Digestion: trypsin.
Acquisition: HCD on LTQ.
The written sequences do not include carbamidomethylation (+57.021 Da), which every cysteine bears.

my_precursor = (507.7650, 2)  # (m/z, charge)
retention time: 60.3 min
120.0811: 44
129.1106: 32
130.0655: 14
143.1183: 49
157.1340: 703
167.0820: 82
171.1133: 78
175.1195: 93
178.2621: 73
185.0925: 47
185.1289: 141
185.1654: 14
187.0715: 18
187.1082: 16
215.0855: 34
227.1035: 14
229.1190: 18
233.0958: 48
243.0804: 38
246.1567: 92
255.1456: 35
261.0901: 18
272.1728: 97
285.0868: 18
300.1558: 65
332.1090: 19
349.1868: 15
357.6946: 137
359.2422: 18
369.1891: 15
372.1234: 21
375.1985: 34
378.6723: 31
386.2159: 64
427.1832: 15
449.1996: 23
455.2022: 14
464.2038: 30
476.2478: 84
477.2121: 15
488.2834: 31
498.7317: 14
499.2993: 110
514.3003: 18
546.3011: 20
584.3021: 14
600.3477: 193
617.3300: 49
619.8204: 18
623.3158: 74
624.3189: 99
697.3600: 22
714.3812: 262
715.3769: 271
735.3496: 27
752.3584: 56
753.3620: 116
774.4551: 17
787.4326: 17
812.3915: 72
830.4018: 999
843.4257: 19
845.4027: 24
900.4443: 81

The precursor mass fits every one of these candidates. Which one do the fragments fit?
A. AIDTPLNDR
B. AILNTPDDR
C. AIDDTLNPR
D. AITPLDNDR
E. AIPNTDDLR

C, i.e. AIDDTLNPR.

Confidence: almost certain
Annotated peaks:
157.1340  a2+
175.1195  y1+
185.1289  b2+
229.1190  ID internal
255.1456  y2-NH3+
272.1728  y2+
300.1558  b3+
332.1090  DDT internal
349.1868  y6-H2O++
369.1891  y3-NH3+
386.2159  y3+
499.2993  y4+
600.3477  y5+
697.3600  y6-H2O+
715.3769  y6+
812.3915  y7-H2O+
830.4018  y7+
Probable second peptide in the scan: EMEFTEAR, charge 2, m/z 506.72; its peaks: y2+ 246.1567, b2+ 261.0901, y3+ 375.1985, y4+ 476.2478, y5+ 623.3158, y6+ 752.3584